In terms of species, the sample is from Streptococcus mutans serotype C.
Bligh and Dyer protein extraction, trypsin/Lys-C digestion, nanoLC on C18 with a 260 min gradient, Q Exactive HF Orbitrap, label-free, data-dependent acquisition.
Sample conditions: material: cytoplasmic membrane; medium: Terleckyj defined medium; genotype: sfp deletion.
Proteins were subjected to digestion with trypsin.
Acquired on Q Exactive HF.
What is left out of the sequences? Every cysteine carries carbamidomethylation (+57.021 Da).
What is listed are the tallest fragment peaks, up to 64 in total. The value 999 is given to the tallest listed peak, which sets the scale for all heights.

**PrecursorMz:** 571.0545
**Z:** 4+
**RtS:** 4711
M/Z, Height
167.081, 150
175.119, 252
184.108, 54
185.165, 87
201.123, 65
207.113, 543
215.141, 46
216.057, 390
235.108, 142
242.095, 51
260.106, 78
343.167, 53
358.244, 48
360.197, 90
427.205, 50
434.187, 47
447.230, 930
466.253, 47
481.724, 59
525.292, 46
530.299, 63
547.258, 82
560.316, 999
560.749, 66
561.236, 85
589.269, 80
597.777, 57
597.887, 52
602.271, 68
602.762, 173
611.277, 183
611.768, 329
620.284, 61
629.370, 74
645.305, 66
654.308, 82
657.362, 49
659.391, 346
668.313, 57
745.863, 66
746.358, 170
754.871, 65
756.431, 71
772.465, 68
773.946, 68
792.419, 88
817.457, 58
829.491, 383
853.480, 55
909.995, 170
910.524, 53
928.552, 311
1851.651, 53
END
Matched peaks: y1 (175.119) | y4 (530.299) | y5 (629.370) | y13 2+ (773.946) | y14 2+ (817.457) | y16 2+ (909.995) | b2 (235.108) | a2 (207.113)
Sequence: SFVENASHELRTPLAVLQNR, fairly confident
Formula: C99H161N31O31
Theoretical neutral mass: 2280.1975 Da
Explained intensity: 17%
Bonds covered: 7 of 19
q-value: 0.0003
Protein's organism: Streptococcus mutans
Residues whose order the peaks leave open: S1-F2, V3-E4, N5-A6, H8-A15, L17-N19
Likely also present: QMIAYHEAGHTIVGLVLSNAR (4+, m/z 570.80): b2 (260.106) | y3 (360.197) | y4 (447.230) | y5 (560.316) | y7 (772.465) | y8 (829.491) | y9 (928.552)